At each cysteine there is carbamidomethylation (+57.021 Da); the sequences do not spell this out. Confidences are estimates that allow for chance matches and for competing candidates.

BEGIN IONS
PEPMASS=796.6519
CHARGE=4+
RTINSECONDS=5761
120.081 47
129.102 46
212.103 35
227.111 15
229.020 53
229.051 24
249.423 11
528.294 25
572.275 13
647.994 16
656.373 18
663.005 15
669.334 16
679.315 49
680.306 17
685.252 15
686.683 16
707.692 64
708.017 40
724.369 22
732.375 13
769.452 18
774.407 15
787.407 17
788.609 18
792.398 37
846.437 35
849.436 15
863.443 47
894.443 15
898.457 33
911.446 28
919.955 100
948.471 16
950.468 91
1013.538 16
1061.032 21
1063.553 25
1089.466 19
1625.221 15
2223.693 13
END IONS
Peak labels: {"internal PN": 212.103, "y2": 227.111, "b10(2+)": 528.294, "b6": 656.373, "y6": 679.315, "b20(3+)": 707.692, "b7": 769.452, "y7": 792.398, "b16(2+)": 846.437, "y8": 863.443, "b17-NH3(2+)": 911.446, "b17(2+)": 919.955, "y9": 950.468, "b20(2+)": 1061.032, "y10": 1063.553}
Peptide matches: {"KK[+43.0058]VADALTNAVAHVDDM[+15.9949]PNALSALSDLHAH": "30%", "[+43.0058]-KKVADALTNAVAHVDDM[+15.9949]PNALSALSDLHAH": "5%", "anything else": "65%"}
Localization is not certain.

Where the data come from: The origin of the sample is Homo sapiens. The sample: material: frontal cortex; clinical group: Alzheimer's disease. Digestion enzyme: Lys-N. The mass spectrometer used was Orbitrap Eclipse, with HCD as the fragmentation method.